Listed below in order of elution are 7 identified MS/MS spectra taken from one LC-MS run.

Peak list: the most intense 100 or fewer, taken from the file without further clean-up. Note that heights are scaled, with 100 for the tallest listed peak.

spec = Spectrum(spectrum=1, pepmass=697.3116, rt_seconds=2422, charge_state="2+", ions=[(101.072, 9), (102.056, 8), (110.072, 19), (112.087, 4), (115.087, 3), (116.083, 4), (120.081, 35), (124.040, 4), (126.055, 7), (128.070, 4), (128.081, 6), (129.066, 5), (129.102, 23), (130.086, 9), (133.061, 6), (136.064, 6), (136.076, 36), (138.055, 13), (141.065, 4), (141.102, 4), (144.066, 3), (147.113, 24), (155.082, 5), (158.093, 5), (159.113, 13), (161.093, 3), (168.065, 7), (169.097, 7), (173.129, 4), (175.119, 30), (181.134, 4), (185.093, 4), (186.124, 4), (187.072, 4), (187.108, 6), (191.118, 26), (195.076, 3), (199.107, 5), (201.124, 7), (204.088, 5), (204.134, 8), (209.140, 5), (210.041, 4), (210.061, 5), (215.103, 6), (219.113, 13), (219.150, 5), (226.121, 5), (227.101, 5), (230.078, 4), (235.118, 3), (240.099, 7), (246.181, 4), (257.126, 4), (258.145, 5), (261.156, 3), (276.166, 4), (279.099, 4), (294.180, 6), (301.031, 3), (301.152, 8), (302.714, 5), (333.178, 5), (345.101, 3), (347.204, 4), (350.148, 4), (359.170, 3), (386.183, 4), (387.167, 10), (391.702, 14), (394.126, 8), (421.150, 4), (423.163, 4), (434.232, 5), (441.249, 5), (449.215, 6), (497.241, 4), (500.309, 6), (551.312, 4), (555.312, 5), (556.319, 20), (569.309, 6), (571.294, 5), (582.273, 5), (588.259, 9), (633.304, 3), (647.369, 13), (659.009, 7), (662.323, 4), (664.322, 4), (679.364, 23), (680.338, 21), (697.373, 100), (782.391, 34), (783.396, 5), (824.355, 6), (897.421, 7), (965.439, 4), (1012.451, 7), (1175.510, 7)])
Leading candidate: AFYDDPNHSATR
Match confidence: confident, 99%
Matched peaks:
110.072,imm(H)
112.087,imm(R-NH3)
120.081,imm(F)
136.076,imm(Y)
158.093,y(1)-NH3
175.119,y(1)
191.118,a(2)
219.113,b(2)
276.166,y(2)
347.204,y(3)
391.702,y(7) 2+
394.126,YDD internal
434.232,y(4)
449.215,y(8) 2+
571.294,y(5)
588.259,y(10) 2+
782.391,y(7)
783.396,y(7) 13C
897.421,y(8)
1012.451,y(9)
1175.510,y(10)

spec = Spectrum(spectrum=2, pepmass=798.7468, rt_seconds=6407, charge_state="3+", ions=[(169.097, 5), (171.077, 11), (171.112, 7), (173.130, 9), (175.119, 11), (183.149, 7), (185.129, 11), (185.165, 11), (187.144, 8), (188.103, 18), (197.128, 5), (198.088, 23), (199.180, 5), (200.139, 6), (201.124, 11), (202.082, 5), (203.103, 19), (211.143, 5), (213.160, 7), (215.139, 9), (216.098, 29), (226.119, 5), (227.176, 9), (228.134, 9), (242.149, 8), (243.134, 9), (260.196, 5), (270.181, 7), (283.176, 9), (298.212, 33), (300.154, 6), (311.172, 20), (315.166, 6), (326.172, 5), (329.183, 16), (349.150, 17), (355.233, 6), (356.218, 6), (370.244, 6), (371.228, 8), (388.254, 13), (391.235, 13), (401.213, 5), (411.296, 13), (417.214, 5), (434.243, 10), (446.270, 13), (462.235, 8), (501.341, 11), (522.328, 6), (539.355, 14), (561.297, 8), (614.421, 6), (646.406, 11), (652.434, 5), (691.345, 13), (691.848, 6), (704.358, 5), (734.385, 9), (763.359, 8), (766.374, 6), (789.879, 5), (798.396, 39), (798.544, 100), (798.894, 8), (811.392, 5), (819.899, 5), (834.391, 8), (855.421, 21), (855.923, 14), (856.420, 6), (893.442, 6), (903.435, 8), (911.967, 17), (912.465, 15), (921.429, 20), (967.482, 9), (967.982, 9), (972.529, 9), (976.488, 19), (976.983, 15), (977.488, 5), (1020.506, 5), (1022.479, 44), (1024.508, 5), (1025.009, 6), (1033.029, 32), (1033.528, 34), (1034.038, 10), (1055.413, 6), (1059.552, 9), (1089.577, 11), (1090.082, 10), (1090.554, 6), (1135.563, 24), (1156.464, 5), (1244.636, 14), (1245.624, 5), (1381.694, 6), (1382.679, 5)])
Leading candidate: NTILEIAQEHGQSPNDRVPFK via the M+1 peak
Match confidence: confident, 99%
Matched peaks:
188.103,a(2)
198.088,b(2)-H2O
216.098,b(2)
311.172,b(3)-H2O
329.183,b(3)
356.218,ILE internal
391.235,y(3)
646.406,y(5)
691.345,y(12) 2+
691.848,y(12) 2+ 13C
811.392,y(14)-NH3 2+
819.899,y(14) 2+
855.421,y(15) 2+
855.923,y(15) 2+ 13C
856.420,y(15) 2+ 13C2
911.967,y(16) 2+
912.465,y(16) 2+ 13C
967.482,y(17)-H2O 2+
967.982,y(17)-H2O 2+ 13C
972.529,y(8)
976.488,y(17) 2+
976.983,y(17) 2+ 13C
977.488,y(17) 2+ 13C2
1033.029,y(18) 2+
1033.528,y(18) 2+ 13C
1034.038,y(18) 2+ 13C2
1059.552,y(9)
1089.577,y(19) 2+
1090.082,y(19) 2+ 13C
1244.636,y(11)
1381.694,y(12)

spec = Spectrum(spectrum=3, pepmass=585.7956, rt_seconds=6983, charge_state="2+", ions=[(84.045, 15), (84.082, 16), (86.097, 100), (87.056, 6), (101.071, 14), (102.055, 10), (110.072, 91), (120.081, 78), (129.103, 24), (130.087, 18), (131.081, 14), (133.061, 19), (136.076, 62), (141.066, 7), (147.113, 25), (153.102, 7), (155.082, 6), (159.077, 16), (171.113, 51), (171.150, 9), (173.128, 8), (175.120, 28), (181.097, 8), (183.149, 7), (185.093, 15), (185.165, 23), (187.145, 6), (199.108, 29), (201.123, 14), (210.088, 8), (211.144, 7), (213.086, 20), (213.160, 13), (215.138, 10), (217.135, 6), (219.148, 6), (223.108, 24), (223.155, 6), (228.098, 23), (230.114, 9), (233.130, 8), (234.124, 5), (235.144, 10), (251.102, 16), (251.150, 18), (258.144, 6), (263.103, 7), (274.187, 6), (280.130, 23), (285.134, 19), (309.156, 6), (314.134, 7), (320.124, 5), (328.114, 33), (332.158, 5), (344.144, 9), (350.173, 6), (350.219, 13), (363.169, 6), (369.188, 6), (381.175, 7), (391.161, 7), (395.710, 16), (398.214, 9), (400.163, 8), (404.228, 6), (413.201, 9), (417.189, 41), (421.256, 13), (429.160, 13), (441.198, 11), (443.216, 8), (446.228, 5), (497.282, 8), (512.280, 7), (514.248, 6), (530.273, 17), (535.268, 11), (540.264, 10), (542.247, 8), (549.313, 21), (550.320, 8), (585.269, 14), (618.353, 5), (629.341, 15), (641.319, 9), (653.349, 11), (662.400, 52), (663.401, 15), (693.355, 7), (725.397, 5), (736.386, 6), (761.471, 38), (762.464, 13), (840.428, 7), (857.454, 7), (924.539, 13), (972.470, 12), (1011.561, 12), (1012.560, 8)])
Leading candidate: TPDDIVLHFN
Match confidence: confident, 99%
Matched peaks:
86.097,imm(L/I)
87.056,imm(N)
110.072,imm(H)
120.081,imm(F)
133.061,y(1)
171.113,a(2)
181.097,b(2)-H2O
199.108,b(2)
263.103,y(2)-NH3
280.130,y(2)
314.134,b(3)
328.114,PDD internal
344.144,DDI internal
350.219,VLH internal
400.163,y(3)-NH3
417.189,y(3)
429.160,b(4)
441.198,PDDI internal
443.216,DDIV internal
446.228,b(8) 2+
514.248,a(5)
530.273,y(4)
535.268,y(9) 2+
540.264,PDDIV internal
542.247,b(5)
629.341,y(5)
641.319,b(6)
653.349,PDDIVL internal
725.397,y(6)-NH3
736.386,b(7)-H2O
840.428,y(7)-NH3
857.454,y(7)
972.470,y(8)

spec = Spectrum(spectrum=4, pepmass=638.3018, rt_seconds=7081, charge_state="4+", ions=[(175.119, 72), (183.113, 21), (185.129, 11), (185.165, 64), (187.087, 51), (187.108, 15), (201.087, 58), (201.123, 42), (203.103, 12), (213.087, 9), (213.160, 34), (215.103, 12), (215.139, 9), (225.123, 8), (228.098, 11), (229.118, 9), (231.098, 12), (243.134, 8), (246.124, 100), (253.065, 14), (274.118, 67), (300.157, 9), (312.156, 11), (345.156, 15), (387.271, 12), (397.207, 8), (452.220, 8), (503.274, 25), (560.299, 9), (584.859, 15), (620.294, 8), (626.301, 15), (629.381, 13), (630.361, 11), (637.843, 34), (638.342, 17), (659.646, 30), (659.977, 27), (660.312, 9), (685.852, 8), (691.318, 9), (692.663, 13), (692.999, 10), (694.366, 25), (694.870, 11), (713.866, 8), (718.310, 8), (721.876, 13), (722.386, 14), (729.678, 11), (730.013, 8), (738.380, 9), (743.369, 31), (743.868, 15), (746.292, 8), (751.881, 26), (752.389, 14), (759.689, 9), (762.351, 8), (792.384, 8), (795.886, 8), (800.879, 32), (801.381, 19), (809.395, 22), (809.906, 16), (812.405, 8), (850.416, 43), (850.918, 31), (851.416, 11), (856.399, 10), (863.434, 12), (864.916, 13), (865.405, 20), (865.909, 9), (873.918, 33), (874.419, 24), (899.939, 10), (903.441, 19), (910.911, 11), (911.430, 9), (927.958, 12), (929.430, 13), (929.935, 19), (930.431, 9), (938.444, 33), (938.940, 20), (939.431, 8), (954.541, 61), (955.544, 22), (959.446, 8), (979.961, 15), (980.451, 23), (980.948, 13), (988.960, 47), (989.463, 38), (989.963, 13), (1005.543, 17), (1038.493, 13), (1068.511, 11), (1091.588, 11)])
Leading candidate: SWAEVTEEDDELASRLEEERR via the M+1 peak
Match confidence: confident, 99%
Matched peaks:
175.119,y(1)
183.113,VT-H2O internal
185.129,LA internal
201.087,AE internal
201.123,VT internal
203.103,TE-CO internal
213.087,TE-H2O internal
215.139,EL-CO internal
225.123,EL-H2O internal
229.118,EV internal
231.098,TE internal
243.134,EL internal
246.124,a(2)
274.118,b(2)
300.157,AEV internal
345.156,b(3)
659.646,y(16) 3+
659.977,y(16) 3+ 13C
660.312,y(16) 3+ 13C2
685.852,y(11)-NH3 2+
692.663,y(17) 3+
692.999,y(17) 3+ 13C
694.366,y(11) 2+
694.870,y(11) 2+ 13C
743.369,y(12)-NH3 2+
743.868,y(12)-NH3 2+ 13C
751.881,y(12) 2+
752.389,y(12) 2+ 13C
800.879,y(13)-NH3 2+
801.381,y(13)-NH3 2+ 13C
809.395,y(13) 2+
864.916,y(14)-H2O 2+
865.405,y(14)-NH3 2+
865.909,y(14)-NH3 2+ 13C
873.918,y(14) 2+
874.419,y(14) 2+ 13C
929.430,y(15)-H2O 2+
929.935,y(15)-NH3 2+
930.431,y(15)-NH3 2+ 13C
938.444,y(15) 2+
938.940,y(15) 2+ 13C
979.961,y(16)-H2O 2+
980.451,y(16)-NH3 2+
980.948,y(16)-NH3 2+ 13C
988.960,y(16) 2+
989.463,y(16) 2+ 13C
989.963,y(16) 2+ 13C2
1038.493,y(17) 2+

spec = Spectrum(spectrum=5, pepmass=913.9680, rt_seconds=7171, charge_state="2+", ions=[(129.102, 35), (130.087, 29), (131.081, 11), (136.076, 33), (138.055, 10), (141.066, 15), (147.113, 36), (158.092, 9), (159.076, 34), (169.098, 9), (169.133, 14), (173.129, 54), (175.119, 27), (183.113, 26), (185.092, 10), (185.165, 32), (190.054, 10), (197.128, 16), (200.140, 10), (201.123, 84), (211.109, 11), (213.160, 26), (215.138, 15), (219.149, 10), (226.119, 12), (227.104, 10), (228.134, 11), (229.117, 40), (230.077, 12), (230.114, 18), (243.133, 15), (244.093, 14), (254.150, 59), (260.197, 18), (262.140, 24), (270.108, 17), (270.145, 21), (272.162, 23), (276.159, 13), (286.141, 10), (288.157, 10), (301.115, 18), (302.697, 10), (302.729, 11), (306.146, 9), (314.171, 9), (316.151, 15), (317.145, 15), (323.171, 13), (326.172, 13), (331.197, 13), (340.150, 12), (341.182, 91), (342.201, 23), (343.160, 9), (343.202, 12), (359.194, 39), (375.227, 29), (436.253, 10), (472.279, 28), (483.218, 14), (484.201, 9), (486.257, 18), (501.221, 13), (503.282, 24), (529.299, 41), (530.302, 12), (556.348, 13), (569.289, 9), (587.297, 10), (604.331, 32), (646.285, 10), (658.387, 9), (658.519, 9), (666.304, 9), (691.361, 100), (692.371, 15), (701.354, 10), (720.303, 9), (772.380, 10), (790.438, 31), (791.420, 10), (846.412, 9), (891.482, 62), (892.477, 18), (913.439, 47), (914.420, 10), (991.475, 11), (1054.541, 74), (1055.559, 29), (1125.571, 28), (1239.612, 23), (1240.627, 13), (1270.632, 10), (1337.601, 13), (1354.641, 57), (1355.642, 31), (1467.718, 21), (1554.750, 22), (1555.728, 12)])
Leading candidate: ASLSIDNAYTVSTQLDK via the M+1 peak
Match confidence: confident, 99%
Matched peaks:
129.102,y(1)-H2O
130.087,y(1)-NH3
131.081,a(2)
136.076,imm(Y)
141.066,b(2)-H2O
147.113,y(1)
159.076,b(2)
173.129,SL-CO internal
183.113,SL-H2O internal
201.123,SL internal
229.117,ID internal
230.077,DN internal
230.114,TQ internal
254.150,b(3)-H2O
262.140,y(2)
270.145,SLS-H2O internal
272.162,b(3)
288.157,SLS internal
301.115,DNA internal
316.151,SID internal
317.145,STQ internal
331.197,a(4)
341.182,b(4)-H2O
343.160,IDN internal
359.194,b(4)
375.227,y(3)
472.279,b(5)
486.257,y(4)-NH3
503.282,y(4)
569.289,b(6)-H2O
587.297,b(6)
604.331,y(5)
691.361,y(6)
692.371,y(6) 13C
701.354,b(7)
772.380,b(8)
790.438,y(7)
891.482,y(8)
892.477,y(8) 13C
1054.541,y(9)
1125.571,y(10)
1239.612,y(11)
1337.601,y(12)-NH3
1354.641,y(12)
1355.642,y(12) 13C
1467.718,y(13)
1554.750,y(14)

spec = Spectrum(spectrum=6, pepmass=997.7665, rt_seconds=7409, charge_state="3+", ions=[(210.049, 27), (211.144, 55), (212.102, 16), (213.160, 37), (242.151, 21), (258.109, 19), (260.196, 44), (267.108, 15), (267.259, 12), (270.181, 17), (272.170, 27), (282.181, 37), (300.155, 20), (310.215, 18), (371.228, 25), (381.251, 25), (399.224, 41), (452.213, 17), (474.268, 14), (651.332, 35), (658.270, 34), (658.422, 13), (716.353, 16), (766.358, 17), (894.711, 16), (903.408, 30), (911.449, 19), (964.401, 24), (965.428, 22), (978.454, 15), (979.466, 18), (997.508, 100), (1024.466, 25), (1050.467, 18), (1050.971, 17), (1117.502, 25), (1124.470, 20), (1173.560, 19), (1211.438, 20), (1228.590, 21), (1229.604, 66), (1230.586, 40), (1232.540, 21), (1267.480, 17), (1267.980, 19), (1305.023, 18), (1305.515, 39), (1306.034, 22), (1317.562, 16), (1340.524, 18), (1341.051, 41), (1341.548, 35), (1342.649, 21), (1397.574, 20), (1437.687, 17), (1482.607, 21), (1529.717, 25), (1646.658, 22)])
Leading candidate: VPIASC[Carbamidomethyl]DFSTHEYSYDDVHDDFELK via the M+2 peak
Match confidence: fairly confident, 90%
Matched peaks:
260.196,y(2)
282.181,PIA internal
310.215,b(3)
371.228,y(3)-H2O
381.251,b(4)
452.213,y(7) 2+
651.332,y(5)
766.358,y(6)
903.408,y(7)
1117.502,y(9)
1232.540,y(10)
1305.023,y(21) 2+
1305.515,y(21) 2+ 13C
1340.524,y(22) 2+

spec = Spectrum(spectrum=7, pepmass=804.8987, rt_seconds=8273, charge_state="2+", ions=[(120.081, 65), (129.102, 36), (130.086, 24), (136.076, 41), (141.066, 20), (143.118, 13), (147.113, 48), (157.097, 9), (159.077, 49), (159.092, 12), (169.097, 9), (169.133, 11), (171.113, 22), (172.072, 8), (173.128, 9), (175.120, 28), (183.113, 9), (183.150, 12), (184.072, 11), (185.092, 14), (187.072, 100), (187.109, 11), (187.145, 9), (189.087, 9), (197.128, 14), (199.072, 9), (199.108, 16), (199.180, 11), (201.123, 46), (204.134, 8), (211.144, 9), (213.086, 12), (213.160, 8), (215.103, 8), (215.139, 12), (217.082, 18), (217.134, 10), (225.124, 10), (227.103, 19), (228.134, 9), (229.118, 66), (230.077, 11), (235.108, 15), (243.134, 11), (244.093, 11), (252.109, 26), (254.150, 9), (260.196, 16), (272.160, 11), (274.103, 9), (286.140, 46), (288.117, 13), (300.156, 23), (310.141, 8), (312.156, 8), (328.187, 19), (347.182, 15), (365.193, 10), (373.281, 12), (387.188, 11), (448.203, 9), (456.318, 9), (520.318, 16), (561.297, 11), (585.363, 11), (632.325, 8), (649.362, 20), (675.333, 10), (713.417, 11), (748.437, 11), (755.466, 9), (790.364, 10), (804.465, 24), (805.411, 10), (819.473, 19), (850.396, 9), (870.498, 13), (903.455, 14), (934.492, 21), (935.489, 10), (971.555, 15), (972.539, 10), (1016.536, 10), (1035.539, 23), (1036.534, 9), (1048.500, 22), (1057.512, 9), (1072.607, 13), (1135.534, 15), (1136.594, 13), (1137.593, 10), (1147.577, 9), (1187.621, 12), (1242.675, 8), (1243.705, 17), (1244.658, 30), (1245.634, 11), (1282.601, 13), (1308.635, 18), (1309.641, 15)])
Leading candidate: GELGDTTDAVEM[Oxidation]LIK via the M+1 peak
Match confidence: confident, 99%
Matched peaks:
129.102,y(1)-H2O
130.086,y(1)-NH3
147.113,y(1)
159.077,a(2)
187.072,b(2)
260.196,y(2)
272.160,a(3)
274.103,GDT internal
286.140,LGD internal
288.117,TDA internal
300.156,b(3)
373.281,y(3)
387.188,LGDT internal
456.318,y(4)-CH4SO
520.318,y(4)
585.363,y(5)-CH4SO
649.362,y(5)
755.466,y(7)-CH4SO
819.473,y(7)
870.498,y(8)-CH4SO
934.492,y(8)
935.489,y(8) 13C
1035.539,y(9)
1036.534,y(9) 13C
1136.594,y(10)
1137.593,y(10) 13C
1187.621,y(11)-CH4SO
1308.635,y(12)
1309.641,y(12) 13C

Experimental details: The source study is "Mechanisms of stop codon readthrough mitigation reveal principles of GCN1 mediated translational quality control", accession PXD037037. The study covers Caenorhabditis elegans and Homo sapiens. For digestion, trypsin was used. Instrument: Q Exactive HF, HCD.